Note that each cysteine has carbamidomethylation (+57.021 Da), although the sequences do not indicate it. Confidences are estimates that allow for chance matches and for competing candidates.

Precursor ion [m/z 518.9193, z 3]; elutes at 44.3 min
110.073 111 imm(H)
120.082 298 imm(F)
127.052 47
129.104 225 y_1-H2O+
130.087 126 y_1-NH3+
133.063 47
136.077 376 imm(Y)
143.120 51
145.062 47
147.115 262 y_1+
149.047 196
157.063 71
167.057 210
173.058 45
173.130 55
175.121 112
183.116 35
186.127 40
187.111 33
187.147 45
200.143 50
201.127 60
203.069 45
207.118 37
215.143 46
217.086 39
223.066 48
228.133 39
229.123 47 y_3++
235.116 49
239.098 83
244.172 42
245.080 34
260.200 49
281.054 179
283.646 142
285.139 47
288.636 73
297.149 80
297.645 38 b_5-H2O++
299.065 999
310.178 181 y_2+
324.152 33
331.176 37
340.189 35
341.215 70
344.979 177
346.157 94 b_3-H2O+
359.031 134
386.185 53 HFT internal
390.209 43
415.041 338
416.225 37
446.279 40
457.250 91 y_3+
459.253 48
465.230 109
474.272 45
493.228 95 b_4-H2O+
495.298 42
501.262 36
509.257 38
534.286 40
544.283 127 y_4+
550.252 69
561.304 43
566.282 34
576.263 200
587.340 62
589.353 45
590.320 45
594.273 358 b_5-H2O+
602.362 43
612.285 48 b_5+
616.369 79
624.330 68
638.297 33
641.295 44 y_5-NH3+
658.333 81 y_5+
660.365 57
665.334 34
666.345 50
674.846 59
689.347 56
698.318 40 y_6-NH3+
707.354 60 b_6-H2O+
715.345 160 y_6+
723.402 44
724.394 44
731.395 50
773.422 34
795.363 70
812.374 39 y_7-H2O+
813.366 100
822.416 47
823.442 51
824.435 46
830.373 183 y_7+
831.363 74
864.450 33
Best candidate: EPHFTLDGNSFYK, probability 0.99
PTMs: none
Chemical formula: C72H99N17O22
Monoisotopic mass: 1553.7151 Da
Mass error: +13.5 ppm
Share of listed intensity explained: 34%
Bond coverage: 8 of 12
From protein: Dipeptidyl peptidase 4 (DPP4, P27487)
Neutral mass: 1553.736 Da
Residues the ladder does not order: E1-T5

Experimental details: The analysed material came from Homo sapiens. Experimental condition: strain: HK-2; material: cells; treatment: sodium oxalate. Peptides were generated by digestion with trypsin. Spectra were recorded on Q Exactive using HCD fragmentation.